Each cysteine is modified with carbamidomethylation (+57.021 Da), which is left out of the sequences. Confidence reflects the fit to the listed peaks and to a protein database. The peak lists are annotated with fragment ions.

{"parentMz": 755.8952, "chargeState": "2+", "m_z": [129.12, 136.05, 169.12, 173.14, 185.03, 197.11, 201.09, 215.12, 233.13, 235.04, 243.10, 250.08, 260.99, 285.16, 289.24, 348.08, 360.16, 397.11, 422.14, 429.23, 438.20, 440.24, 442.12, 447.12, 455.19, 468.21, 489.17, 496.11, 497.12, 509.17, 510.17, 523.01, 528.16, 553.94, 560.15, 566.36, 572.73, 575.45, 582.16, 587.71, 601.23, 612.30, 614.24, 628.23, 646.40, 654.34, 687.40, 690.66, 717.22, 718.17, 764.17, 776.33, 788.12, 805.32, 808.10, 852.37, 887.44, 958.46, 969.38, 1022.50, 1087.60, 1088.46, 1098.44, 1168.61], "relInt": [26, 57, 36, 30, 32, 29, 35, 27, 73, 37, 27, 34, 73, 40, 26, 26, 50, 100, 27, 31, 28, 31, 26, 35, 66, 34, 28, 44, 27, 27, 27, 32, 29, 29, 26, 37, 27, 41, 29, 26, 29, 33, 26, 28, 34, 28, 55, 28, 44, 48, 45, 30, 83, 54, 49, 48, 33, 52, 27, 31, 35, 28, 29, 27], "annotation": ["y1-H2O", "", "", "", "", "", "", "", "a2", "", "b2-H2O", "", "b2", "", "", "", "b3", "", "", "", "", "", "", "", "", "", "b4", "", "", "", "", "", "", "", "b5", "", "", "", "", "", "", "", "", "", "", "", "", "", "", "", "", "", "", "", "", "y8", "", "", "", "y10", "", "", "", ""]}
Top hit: YPVEAVTTM[Oxidation]ATIAK
Posterior probability: 0.90
Modified residues: oxidation on M9
Molecular formula: C67H111N15O22S
Theoretical neutral mass: 1509.7749 Da
Error: +0.6 ppm
Intensity explained: 16%
Cleavages seen: 5 of 13
Protein match: Pyruvate kinase (Tery_2926, Q110I2)
Protein's organism: Trichodesmium erythraeum
Measured neutral mass: 1509.776 Da

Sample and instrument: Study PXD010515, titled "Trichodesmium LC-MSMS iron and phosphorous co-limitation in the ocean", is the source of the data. Species: Trichodesmium erythraeum IMS101. Conditions of this sample: strain: IMS101. Proteins were proteolysed with trypsin. Acquisition instrument: Orbitrap Fusion. Fragments were measured at unit resolution, so match them within 0.5 m/z.